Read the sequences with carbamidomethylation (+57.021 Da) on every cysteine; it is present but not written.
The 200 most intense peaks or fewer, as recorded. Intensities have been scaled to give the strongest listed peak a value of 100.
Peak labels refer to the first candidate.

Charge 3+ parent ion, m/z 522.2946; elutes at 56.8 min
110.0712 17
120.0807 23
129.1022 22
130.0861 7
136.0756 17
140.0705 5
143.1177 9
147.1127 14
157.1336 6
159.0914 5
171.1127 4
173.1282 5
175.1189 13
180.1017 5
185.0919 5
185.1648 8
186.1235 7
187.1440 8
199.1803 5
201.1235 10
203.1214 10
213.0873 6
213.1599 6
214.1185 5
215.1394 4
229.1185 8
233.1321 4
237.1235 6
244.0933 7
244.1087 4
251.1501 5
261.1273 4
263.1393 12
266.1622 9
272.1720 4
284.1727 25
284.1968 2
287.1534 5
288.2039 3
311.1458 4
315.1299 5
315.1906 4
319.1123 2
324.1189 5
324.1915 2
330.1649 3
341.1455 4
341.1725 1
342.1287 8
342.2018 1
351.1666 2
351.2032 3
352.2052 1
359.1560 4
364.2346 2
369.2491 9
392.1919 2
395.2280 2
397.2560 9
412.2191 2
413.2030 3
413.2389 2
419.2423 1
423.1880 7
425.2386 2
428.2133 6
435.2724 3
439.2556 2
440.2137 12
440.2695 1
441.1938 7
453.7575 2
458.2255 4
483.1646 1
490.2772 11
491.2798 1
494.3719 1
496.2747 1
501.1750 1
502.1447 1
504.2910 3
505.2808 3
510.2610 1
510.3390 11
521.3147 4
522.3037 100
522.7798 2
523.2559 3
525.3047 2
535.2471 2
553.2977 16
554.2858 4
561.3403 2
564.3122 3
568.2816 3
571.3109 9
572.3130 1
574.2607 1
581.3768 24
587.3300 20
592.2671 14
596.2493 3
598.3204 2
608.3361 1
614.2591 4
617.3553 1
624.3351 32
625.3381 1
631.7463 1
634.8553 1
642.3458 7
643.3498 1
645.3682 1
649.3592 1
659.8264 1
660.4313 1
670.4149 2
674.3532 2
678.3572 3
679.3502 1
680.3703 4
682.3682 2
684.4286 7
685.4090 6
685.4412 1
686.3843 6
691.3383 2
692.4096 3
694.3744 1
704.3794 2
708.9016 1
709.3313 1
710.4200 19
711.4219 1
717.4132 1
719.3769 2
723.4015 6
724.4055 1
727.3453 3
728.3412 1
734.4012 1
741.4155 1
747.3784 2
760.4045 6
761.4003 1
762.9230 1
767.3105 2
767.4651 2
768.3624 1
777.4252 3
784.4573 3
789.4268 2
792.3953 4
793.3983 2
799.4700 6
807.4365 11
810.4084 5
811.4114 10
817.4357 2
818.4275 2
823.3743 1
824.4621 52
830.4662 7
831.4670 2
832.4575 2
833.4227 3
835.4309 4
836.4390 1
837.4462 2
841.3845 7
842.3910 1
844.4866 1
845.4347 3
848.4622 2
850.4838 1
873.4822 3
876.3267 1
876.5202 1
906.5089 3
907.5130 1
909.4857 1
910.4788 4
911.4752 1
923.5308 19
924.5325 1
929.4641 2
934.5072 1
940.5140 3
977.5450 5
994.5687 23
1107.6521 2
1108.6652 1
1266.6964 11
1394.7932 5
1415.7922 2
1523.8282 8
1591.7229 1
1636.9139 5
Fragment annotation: y1 +K 147.11, y2 +H 284.17, y3 +I 397.26, y4 +L 510.34, y5 +A 581.38, y6 +E 710.42, y7 +N 824.46, y8 +V 923.53, y9 +A 994.57, y10 +L 1107.65, b3 +QTE 359.16, b4 +V 458.23, b5 +L 571.31, b6 +A 642.35, b7 +V 741.42, y1-H2O 129.10, y1-NH3 130.09, y2-H2O 266.16, y6-H2O 692.41, y7-NH3 807.44, y8-NH3 906.51, y8-NH3(2+) 453.76, y9-NH3 977.55, b2-NH3 213.09, b3-H2O 341.15, b3-NH3 342.13, b4-H2O 440.21, b4-NH3 441.19, b5-H2O 553.30, b5-NH3 554.29, b6-H2O 624.34, b7-H2O 723.40, b8-H2O 837.45, internal-AV-CO 143.12, internal-AV 171.11, internal-VL-CO 185.16, internal-VN-CO 186.12, internal-EV-CO 201.12, internal-VL 213.16, internal-VN 214.12, internal-EV 229.12, internal-NE 244.09, internal-IH 251.15, internal-VLA 284.20, internal-NEA 315.13, internal-EVL-H2O 324.19, internal-TEV 330.16, internal-EVL 342.20, internal-LIH 364.23, internal-EVLA 413.24, internal-NEAL 428.21, internal-ALIH 435.27, H immonium 110.07, b5+i 572.31, b6-H2O+i 625.34, b6+i 643.35, y6+i 711.42, b7-H2O+i 724.41, y8-NH3+i 907.51, y8+i 924.53, y10+i 1108.67
Top hit: QTEVLAVNEALIHK
Probability correct: 99%
Alternatives: none close
PTMs: none | Chemical formula: C69H117N19O22 | Calculated monoisotopic mass: 1563.8621 Da | Intensity explained: 46% | Stretches of unproven order: Q1-E3

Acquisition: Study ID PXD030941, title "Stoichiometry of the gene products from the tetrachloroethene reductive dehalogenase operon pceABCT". The proteins underwent trypsin digestion. Recorded on Orbitrap Exploris 480.